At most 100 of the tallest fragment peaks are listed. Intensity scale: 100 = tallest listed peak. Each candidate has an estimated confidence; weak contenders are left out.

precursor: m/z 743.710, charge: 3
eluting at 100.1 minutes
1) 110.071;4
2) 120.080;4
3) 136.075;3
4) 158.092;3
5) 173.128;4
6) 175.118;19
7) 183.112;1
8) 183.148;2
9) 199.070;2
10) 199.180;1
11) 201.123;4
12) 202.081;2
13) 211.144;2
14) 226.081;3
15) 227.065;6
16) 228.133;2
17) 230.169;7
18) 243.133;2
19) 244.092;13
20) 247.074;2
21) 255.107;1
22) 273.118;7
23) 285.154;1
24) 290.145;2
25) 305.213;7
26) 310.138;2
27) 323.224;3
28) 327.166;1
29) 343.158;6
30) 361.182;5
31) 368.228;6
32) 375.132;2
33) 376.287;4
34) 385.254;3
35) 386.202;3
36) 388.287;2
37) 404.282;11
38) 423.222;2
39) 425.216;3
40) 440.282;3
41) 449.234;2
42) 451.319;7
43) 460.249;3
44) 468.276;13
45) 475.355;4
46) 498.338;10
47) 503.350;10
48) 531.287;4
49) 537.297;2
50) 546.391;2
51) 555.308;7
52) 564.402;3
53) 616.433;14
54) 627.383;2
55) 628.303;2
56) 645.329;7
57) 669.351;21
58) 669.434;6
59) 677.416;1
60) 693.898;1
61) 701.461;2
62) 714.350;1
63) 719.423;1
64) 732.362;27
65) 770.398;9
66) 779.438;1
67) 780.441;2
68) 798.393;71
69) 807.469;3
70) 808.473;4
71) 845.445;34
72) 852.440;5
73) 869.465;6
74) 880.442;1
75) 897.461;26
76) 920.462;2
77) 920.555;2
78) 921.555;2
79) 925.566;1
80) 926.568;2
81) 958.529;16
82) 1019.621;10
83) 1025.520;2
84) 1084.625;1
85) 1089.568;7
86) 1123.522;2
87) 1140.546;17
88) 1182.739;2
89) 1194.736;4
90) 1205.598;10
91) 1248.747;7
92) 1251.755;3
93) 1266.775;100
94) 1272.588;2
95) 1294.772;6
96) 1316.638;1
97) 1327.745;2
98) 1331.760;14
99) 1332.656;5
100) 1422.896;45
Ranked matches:
* (tmtpro)-YSNEVQDMILSNAVADR (99%)
Molecular formula: C88[13C]7H154N24[15N]2O33S; Calculated mass: 2228.1068 Da; Share of listed intensity explained: 51%; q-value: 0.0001; Protein: Stalled ribosome sensor GCN1 (Gcn1, E9PVA8); Residues: 2505-2521; Order not fixed by the main ion series: none
Peak identities: immonium Y 136.08; y1-NH3 158.09; int(LS-CO) 173.13; y1 175.12; int(LS-H2O) 183.11; int(LS) 201.12; int(SN) 202.08; int(NE-H2O) 226.08; int(VQ) 228.13; int(NE) 244.09; int(DM) 247.07; y2-NH3 273.12; int(NAV) 285.15; y2 290.15; intact tag 305.21; int(NEV) 343.16; y3 361.18; int(QDM) 375.13; int(LSNA) 386.20; y8++ 423.22; a1 440.28; y4 460.25; b1 468.28; y5 531.29; b2-H2O 537.30; b2 555.31; y6-NH3 628.30; y6 645.33; b3 669.35; y7-H2O 714.35; y7 732.36; a4 770.40; b4 798.39; y8 845.45; a5 869.47; b5-NH3 880.44; b5 897.46; y9 958.53; b6 1025.52; y10 1089.57; b7-NH3 1123.52; b7 1140.55; y12 1332.66

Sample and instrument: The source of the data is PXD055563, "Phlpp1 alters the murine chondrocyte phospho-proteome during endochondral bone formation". Organism: Mus musculus. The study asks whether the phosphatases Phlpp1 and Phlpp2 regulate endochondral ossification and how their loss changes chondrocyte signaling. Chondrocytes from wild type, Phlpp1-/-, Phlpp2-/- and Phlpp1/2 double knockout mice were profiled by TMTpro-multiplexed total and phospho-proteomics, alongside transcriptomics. Sample conditions: material: chondrocytes; extract: total protein (unenriched); fraction: 11. The protein sample was treated with trypsin for digestion. Spectra from Orbitrap Fusion Lumos.